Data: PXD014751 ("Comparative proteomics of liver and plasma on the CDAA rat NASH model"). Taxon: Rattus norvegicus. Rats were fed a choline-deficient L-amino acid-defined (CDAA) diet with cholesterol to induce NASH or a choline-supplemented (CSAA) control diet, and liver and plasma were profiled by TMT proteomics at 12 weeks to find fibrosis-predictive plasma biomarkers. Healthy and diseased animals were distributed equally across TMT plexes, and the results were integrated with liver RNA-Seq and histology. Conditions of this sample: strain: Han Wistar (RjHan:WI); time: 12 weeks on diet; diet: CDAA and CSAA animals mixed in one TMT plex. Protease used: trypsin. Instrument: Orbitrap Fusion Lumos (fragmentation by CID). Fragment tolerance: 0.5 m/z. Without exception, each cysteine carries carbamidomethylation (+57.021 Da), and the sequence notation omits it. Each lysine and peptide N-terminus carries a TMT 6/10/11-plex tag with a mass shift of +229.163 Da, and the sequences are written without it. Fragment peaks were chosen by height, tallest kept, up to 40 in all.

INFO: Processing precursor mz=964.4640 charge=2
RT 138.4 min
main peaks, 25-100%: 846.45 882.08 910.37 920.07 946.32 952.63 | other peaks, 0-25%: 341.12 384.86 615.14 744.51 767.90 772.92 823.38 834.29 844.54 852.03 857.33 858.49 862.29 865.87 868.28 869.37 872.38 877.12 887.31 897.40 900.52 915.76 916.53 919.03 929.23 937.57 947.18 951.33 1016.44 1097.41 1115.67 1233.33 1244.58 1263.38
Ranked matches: {"HTFSGVASVESSSGEAF": 0.99}
Modifications: only the fixed ones
Calculated monoisotopic mass: 1926.9162 Da
Observed mass: 1926.913 Da
Termini: one end was not made by the enzyme
Stretches of unproven order: H1-F3, S4-V6, S11-E15
Matched peaks:
b(15)++ 846.45
b(16)++ 882.08
b(8) 1016.44
b(9)-H2O 1097.41
b(10) 1244.58
b(6) 858.49
b(3) 615.14
b(7) 929.23
b(9) 1115.67